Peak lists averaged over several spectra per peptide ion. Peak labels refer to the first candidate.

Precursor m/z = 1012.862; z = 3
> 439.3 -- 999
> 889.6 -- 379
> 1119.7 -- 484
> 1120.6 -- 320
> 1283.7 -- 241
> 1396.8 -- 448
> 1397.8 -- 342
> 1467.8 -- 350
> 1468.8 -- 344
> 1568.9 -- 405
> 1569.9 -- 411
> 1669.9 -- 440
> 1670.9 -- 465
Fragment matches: 439.3: y(3) | 889.6: y(7) | 1119.7: y(9) | 1120.6: y(9)+i | 1396.8: y(11) | 1397.8: y(11)+i | 1467.8: y(12) | 1468.8: y(12)+i | 1568.9: y(13) | 1569.9: y(13)+i | 1669.9: y(14) | 1670.9: y(14)+i
First choice: VLLIVNVASQC(+57.02)GLTTANYTELSHIYEK, 90%
Mods: carbamidomethylation on C11; Elemental formula: C135H218N34O43S; Monoisotopic mass: 3035.5638 Da; Matched intensity: 96%; Cleavages seen: 7 of 26; Order not shown by the fragments: V1-L13, N17-Y18, T19-E20, L21-I24, Y25-K27

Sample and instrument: The sample was taken from Zea mays. MS/MS fragmentation: HCD. Expect fragment mass errors of up to 0.5 m/z.